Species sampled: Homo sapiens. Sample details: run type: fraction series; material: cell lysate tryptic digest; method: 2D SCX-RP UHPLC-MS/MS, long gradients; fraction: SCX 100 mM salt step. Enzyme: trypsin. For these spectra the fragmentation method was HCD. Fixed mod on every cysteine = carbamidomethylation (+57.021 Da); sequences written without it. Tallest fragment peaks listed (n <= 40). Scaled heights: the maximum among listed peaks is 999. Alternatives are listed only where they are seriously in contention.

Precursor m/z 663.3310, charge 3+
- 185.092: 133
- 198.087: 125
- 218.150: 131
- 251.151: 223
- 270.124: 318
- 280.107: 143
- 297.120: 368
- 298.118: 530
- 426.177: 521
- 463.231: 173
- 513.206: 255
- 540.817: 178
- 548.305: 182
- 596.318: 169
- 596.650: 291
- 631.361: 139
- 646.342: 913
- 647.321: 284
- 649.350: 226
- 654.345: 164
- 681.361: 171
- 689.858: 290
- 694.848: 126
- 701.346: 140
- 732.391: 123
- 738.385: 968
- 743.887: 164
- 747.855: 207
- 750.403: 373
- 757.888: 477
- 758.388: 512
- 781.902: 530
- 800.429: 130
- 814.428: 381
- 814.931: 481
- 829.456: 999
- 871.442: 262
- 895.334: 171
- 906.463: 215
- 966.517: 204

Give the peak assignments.
y2 +AK = 218.150, y5 +IYH = 631.361, y7 +PT = 829.456, y8 +H = 966.517, y11 2+ +PDL = 646.342, y12 2+ +S = 689.858, y13 2+ +P = 738.385, y14 2+ +S = 781.902, b2 +(-17.03)-QW = 298.118, b3 +Q = 426.177, b4 +S = 513.206, b2-H2O = 280.107, a2 = 270.124, int(SP) = 185.092, int(LH) = 251.151, int(PDLH) = 463.231

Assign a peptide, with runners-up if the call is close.
(-17.03)-QWQSPSPDLHPTIYHAK
Match probability: 99%

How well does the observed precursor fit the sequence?
The m/z should be 663.3269 in theory, so the error is +6.2 ppm.

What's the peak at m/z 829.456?
m/z 829.456 corresponds to y7, i.e. the last 7 residues (PTIYHAK), charge 1+.